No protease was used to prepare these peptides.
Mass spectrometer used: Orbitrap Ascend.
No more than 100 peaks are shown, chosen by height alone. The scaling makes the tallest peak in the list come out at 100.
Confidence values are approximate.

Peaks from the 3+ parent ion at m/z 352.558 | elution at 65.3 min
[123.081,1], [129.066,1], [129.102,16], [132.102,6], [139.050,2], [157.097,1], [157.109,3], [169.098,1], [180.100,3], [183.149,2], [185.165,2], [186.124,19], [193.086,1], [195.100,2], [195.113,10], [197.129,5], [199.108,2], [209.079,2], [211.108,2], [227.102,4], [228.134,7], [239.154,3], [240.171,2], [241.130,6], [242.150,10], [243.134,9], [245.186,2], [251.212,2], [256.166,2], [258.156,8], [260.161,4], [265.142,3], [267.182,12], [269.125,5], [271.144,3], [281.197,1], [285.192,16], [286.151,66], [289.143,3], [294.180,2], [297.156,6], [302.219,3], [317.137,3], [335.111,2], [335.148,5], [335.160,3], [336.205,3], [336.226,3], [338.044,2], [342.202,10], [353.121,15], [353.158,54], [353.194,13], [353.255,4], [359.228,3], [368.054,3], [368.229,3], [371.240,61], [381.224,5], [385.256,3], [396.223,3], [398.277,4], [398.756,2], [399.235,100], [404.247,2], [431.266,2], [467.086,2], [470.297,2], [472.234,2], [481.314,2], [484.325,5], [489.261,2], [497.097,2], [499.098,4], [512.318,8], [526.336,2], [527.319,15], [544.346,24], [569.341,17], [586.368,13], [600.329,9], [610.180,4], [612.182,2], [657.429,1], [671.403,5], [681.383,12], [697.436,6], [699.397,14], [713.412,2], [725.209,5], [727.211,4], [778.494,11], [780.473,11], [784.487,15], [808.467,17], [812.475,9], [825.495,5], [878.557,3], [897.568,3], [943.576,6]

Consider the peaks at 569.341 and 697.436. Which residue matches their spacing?
Gap 128.095: lysine (K), residue mass 128.095.

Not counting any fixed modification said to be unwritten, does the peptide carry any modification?
No.

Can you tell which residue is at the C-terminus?
That is leucine or isoleucine (L/I).

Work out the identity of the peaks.
y(1) +L: 132.102
y(2) +Q: 260.161
y(3) +V: 359.228
y(5) +GK: 544.346
y(6) +L: 657.429
b(2) +RE: 286.151
b(3) +L: 399.235
b(4) +L: 512.318
b(5) +G: 569.341
b(6) +K: 697.436
b(7) 2+ +V: 398.756
y(2)-H2O: 242.150
y(2)-NH3: 243.134
y(3)-NH3: 342.202
y(4)-NH3: 470.297
y(5)-NH3: 527.319
b(2)-NH3: 269.125
b(3)-H2O: 381.224
b(7)-H2O: 778.494
a(2): 258.156
a(3): 371.240
a(4): 484.325
internal GK: 186.124
internal VQ: 228.134
internal GKV: 285.192
internal LGKV: 398.277

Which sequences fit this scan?
RELLGKVQL (confident)